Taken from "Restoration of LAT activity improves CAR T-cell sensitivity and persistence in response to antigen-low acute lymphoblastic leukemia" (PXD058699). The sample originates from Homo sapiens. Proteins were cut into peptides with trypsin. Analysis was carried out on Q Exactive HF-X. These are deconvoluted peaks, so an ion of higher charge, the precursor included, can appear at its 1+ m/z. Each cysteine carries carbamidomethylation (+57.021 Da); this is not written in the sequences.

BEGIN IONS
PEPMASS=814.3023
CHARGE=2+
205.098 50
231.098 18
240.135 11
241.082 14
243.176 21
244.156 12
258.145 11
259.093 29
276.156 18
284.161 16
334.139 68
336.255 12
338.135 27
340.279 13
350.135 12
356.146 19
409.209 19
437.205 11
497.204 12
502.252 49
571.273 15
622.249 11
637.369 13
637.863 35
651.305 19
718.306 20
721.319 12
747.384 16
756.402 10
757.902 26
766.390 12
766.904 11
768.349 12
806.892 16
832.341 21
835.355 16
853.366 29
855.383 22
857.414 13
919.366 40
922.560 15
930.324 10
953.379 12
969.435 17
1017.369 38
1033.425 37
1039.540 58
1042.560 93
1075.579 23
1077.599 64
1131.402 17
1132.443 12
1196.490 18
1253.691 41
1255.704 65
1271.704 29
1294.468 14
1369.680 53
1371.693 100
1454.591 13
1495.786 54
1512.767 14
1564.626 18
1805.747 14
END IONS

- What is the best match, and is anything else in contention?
  FGEYNSNM[Oxidation]S[Phospho]PEEK
Assignment confidence: firm

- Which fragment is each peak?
  m/z 205.098: b2
m/z 258.145: y2-18
m/z 276.156: y2
m/z 334.139: b3
m/z 338.135: int(PEE-18)
m/z 350.135: int(GEY)
m/z 356.146: int(PEE)
m/z 497.204: b4
m/z 502.252: y4
m/z 571.273: y5-98
m/z 718.306: y6-98
m/z 930.324: y7
m/z 1017.369: y8
m/z 1033.425: y9-98
m/z 1131.402: y9
m/z 1196.490: y10-98
m/z 1294.468: y10

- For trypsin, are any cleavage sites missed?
  Zero missed sites.

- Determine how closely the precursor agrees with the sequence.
  The calculated m/z equals 814.3027; accordingly, the error equals -0.5 ppm.